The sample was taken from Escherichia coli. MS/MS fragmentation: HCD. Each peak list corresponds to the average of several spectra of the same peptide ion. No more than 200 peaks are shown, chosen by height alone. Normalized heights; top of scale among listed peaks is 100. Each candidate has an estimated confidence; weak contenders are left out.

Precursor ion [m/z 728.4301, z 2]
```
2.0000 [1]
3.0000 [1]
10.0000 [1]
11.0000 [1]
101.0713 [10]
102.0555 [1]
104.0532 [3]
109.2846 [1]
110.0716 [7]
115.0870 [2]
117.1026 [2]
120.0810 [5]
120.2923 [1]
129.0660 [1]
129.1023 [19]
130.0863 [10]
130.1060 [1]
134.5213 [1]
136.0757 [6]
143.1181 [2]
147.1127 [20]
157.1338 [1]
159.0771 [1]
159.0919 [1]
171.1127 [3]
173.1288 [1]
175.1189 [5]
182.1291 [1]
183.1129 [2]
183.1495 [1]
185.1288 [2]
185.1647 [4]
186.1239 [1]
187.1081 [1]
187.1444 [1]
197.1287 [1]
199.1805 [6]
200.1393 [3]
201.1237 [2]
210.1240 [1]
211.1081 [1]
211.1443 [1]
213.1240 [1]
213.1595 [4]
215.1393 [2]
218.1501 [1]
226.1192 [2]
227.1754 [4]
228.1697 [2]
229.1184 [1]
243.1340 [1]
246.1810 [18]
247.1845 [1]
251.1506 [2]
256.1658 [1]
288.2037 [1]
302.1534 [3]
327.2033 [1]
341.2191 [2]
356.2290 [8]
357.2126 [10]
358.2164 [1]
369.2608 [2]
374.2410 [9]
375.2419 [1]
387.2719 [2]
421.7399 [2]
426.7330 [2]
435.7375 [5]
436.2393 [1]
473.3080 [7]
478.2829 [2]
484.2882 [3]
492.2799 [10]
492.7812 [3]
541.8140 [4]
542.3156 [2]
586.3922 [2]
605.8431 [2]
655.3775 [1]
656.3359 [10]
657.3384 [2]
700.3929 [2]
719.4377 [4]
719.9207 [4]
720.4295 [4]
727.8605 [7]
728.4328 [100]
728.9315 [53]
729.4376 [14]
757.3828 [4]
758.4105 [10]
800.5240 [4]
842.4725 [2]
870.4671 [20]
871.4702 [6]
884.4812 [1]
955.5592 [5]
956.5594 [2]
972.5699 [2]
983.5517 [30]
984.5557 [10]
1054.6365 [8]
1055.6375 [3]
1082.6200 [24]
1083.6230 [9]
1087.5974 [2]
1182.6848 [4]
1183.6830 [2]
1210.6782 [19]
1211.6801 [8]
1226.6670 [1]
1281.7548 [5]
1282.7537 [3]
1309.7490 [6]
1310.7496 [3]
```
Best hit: VLRDGDTLLVQVK
Conf.: 0.99
Modifications: none
Formula: C64H114N18O20
Monoisotopic mass: 1454.8457 Da
Cleavages seen: 10 of 12
Source protein: Outer membrane protein assembly factor BamA (bamA, P0A940)
Position in protein: 77-89
Organism: Escherichia coli
Stretches of unproven order: V1-L2, G5-D6
Fragment ions: imm. Q at 101.0713 | y1-H2O at 129.1023 | y1-NH3 at 130.0863 | y1-H2O isotope at 130.1060 | y1 at 147.1127 | a2 at 185.1647 | internal TL-CO at 187.1444 | internal TL-H2O at 197.1287 | internal LL-CO at 199.1805 | b2 at 213.1595 | internal TL at 215.1393 | internal LL at 227.1754 | y2-H2O at 228.1697 | y2 at 246.1810 | y2 isotope at 247.1845 | internal VQV at 327.2033 | internal LVQ at 341.2191 | y3-H2O at 356.2290 | y3-NH3 at 357.2126 | y3-NH3 isotope at 358.2164 | b3 at 369.2608 | y3 at 374.2410 | y3 isotope at 375.2419 | b8-H2O 2+ at 426.7330 | b8 2+ at 435.7375 | b8 2+ isotope at 436.2393 | y4 at 473.3080 | b4 at 484.2882 | b9 2+ at 492.2799 | b9 2+ isotope at 492.7812 | b10 2+ at 541.8140 | b10 2+ isotope at 542.3156 | y5 at 586.3922 | b11 2+ at 605.8431 | b12 2+ at 655.3775 | b6 at 656.3359 | b6 isotope at 657.3384 | precursor-NH3 2+ at 719.9207 | precursor-NH3 2+ isotope at 720.4295 | precursor 2+ at 728.4328 | precursor 2+ isotope at 728.9315 | precursor 2+ 2nd isotope at 729.4376 | b7 at 757.3828 | y7 at 800.5240 | a8 at 842.4725 | b8 at 870.4671 | b8 isotope at 871.4702 | a9 at 955.5592 | a9 isotope at 956.5594 | y9 at 972.5699 | b9 at 983.5517 | b9 isotope at 984.5557 | a10 at 1054.6365 | a10 isotope at 1055.6375 | b10 at 1082.6200 | b10 isotope at 1083.6230 | y10 at 1087.5974 | a11 at 1182.6848 | a11 isotope at 1183.6830 | b11 at 1210.6782 | b11 isotope at 1211.6801 | y11-NH3 at 1226.6670 | a12 at 1281.7548 | a12 isotope at 1282.7537 | b12 at 1309.7490 | b12 isotope at 1310.7496